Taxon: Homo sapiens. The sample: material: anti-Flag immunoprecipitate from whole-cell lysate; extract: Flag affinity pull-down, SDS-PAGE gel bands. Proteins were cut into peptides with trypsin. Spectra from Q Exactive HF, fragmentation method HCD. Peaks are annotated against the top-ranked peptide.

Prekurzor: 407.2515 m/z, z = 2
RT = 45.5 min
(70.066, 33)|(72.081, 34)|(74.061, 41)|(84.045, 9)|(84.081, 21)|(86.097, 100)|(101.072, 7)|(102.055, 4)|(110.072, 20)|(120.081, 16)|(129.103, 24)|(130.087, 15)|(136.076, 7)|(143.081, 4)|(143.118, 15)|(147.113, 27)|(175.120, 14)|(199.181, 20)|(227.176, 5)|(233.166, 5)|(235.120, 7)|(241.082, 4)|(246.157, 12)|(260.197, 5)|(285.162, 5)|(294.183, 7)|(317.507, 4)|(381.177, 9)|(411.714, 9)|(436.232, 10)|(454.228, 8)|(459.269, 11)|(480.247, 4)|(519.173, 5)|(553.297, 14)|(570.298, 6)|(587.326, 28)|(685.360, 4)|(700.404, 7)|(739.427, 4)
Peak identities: 175.120 -> y1 +R, 246.157 -> y2 +A, 459.269 -> y4 +NV, 587.326 -> y5 +Q, 700.404 -> y6 +L, 227.176 -> b2 +LL, 570.298 -> y5-NH3, 199.181 -> a2, 72.081 -> V immonium, 84.045 -> Q-NH3 immonium, 86.097 -> L/I immonium, 101.072 -> Q immonium
Proposed peptides:
#1 LLQNVAR - uncertain
#2 ILQNVAR - uncertain
The I/L forms fit the peaks equally well.